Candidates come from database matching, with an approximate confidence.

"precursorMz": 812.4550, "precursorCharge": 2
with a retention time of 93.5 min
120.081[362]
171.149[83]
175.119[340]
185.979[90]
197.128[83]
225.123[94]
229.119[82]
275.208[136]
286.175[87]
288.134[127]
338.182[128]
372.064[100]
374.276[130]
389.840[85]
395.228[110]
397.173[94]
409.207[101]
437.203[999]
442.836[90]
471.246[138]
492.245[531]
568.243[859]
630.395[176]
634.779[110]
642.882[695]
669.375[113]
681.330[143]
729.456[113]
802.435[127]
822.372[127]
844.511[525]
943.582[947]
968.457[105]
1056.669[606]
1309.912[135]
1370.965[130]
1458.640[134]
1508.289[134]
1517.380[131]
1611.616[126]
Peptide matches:
* [-17.0265]-QLDPMLVEEVIVKK (prob. 0.99)
Modifications: cyclisation to pyroglutamate on the N-terminus; Formula: C74H126N16O22S; Precursor error: +0.1 ppm; Explained intensity: 59%; Order taken from the database: Q1-L2, E8-I11
Explained peaks: 275.208: y2 | 374.276: y3 | 844.511: y7 | 943.582: y8 | 1056.669: y9 | 642.882: y11 2+ | 225.123: b2 | 437.203: b4 | 568.243: b5 | 681.330: b6 | 197.128: a2 | 409.207: a4 | 229.119: LD internal | 471.246: LVEE internal

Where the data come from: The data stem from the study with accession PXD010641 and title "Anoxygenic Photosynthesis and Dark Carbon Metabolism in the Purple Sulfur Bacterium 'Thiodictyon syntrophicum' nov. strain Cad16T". organism=Candidatus Thiodictyon syntrophicum str. Cad16. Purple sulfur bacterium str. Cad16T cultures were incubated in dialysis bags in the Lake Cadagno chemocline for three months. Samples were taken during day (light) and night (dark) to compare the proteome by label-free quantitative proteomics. Experimental condition: strain: Cad16T; genome: GCA_002813775.1; material: cells from in situ dialysis bag culture; medium: autotrophic Pfennig's medium II; setting: Lake Cadagno chemocline, in situ. Proteolysis: trypsin. Run on Q Exactive, fragmented with HCD.